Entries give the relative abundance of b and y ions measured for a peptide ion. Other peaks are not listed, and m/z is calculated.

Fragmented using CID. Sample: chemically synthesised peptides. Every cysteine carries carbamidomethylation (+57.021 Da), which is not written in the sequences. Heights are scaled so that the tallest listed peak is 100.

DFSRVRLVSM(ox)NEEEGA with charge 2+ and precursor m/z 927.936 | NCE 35
276.12 1 y3
350.13 1 b3
405.16 1 y4
487.28 1 b8++
506.24 2 b4
534.20 1 y5
604.32 2 b10++
605.30 1 b5
648.25 1 y6
661.34 2 b11++
725.86 14 b12++
753.37 1 y13++
761.41 4 b6
790.38 16 b13++
795.28 1 y7
796.89 2 y14++
854.90 26 b14++
870.42 100 y15++
874.49 8 b7
882.31 7 y8
883.41 11 b15++
973.56 2 b8
981.38 1 y9
1060.59 1 b9
1094.47 1 y10
1207.63 1 b10
1250.57 1 y11
1349.64 2 y12
1450.71 1 b12
1505.74 1 y13
1592.77 1 y14

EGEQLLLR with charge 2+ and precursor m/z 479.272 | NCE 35
175.12 36 y1
187.07 1 b2
288.20 100 y2
316.11 3 b3
321.72 5 y5++
386.24 5 y6++
401.29 89 y3
414.75 1 y7++
444.17 3 b4
514.37 39 y4
557.26 4 b5
642.43 11 y5
670.34 6 b6
771.47 2 y6
783.42 6 b7
828.49 1 y7

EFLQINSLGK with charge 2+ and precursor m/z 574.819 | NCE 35
204.13 25 y2
277.12 11 b2
316.19 2 y6++
317.22 12 y3
380.22 10 y7++
390.20 10 b3
404.25 25 y4
436.76 30 y8++
510.30 24 y9++
518.26 100 b4
518.29 100 y5
631.34 99 b5
631.38 99 y6
745.39 10 b6
759.44 43 y7
832.42 4 b7
872.52 29 y8
945.50 16 b8
1002.53 5 b9
1019.59 2 y9

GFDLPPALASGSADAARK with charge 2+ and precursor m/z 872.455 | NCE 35
303.21 1 y2
320.12 9 b3
374.25 1 y3
431.72 1 y9++
433.21 2 b4
445.29 8 y4
467.24 1 y10++
523.78 1 y11++
530.26 2 b5
559.30 1 y12++
560.32 2 y5
607.83 5 y13++
627.31 1 b6
631.35 1 y6
656.35 100 y14++
698.35 4 b7
712.90 34 y15++
718.38 1 y7
770.41 7 y16++
775.41 4 y8
799.40 3 b17++
811.43 5 b8
862.44 7 y9
882.47 1 b9
933.47 12 y10
969.50 1 b10
1026.53 1 b11
1046.56 4 y11
1113.56 1 b12
1117.60 2 y12
1184.59 2 b13
1214.65 13 y13
1299.62 4 b14
1311.70 25 y14
1370.66 1 b15
1424.79 1 y15
1441.70 1 b16
1539.81 1 y16
1597.80 1 b17

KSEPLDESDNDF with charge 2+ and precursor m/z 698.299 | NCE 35
216.13 2 b2
281.11 8 y2
345.18 40 b3
395.16 5 y3
442.23 2 b4
501.22 1 b9++
510.18 7 y4
555.31 41 b5
558.25 2 b10++
597.22 43 y5
615.76 100 b11++
670.34 39 b6
726.26 16 y6
799.38 66 b7
841.28 26 y7
886.42 31 b8
954.37 1 y8
1001.44 14 b9
1051.42 60 y9
1115.49 18 b10
1180.46 5 y10
1230.51 19 b11

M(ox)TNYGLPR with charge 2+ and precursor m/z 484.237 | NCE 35
175.12 6 y1
249.09 31 b2
272.17 100 y2
303.17 2 y5++
360.20 2 y6++
363.13 11 b3
385.26 17 y3
442.28 76 y4
526.20 39 b4
583.22 52 b5
605.34 44 y5
696.30 31 b6
719.38 56 y6
793.35 2 b7
820.43 10 y7